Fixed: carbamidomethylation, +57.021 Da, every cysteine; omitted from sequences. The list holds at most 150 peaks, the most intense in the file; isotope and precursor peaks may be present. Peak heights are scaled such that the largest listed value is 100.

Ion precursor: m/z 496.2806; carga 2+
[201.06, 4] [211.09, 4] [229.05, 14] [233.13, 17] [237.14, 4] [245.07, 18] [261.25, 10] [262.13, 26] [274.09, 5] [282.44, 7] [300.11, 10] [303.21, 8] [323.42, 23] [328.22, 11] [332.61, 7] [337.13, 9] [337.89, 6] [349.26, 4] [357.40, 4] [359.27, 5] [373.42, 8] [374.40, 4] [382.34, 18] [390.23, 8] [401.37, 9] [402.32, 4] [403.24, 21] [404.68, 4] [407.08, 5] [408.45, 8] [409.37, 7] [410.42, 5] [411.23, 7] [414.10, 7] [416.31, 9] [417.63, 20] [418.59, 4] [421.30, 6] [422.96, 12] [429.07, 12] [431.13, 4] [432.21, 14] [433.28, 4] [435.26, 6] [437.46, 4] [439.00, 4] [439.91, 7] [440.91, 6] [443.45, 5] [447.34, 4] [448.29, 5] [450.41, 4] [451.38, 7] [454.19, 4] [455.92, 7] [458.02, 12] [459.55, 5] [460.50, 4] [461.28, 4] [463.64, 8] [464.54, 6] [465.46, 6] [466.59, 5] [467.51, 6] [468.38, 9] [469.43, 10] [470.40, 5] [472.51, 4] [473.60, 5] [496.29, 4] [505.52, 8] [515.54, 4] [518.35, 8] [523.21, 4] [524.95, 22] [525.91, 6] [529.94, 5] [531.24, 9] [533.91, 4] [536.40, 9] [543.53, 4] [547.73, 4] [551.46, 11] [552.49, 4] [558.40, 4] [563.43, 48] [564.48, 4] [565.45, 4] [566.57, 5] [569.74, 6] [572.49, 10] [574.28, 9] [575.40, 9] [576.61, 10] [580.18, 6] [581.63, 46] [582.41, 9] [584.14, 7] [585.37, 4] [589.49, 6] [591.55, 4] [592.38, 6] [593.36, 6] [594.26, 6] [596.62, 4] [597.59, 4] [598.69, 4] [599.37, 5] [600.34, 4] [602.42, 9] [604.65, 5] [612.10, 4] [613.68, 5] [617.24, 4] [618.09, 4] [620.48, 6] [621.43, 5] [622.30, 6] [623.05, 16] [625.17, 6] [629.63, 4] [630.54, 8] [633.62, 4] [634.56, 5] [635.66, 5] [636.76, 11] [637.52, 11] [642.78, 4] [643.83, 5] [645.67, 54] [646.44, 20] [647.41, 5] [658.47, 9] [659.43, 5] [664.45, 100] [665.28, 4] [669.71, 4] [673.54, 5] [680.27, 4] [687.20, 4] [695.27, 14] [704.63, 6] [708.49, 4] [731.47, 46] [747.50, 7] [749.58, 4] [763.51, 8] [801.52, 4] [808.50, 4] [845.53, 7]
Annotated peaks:
ion	m/z
y2	303.21
y3	416.31
y4	563.43
y5	664.45
y6	763.51
y6 2+	382.34
b2	229.05
b3	328.22
b7	845.53
b2-H2O	211.09
b4-H2O	411.23
a3	300.11
y4 13C	564.48
y5 13C	665.28
Proposed peptide: [+27.9949]-EAVTFLRK (0.85)
Modifications: formylation on the N-terminus
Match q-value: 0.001

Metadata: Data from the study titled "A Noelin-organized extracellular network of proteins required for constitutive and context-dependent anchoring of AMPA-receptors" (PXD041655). The study's record names Mus musculus and Rattus norvegicus. Recorded for this sample: method: Orbitrap Elite, nanoLC-MS/MS, CID top-10, positive; genotype: wild type; treatment: affinity purification with anti-GluA1-4 antibody mix. Proteins were subjected to digestion with trypsin. Fragmentation type: CID. Fragment m/z values are accurate only to about 0.5.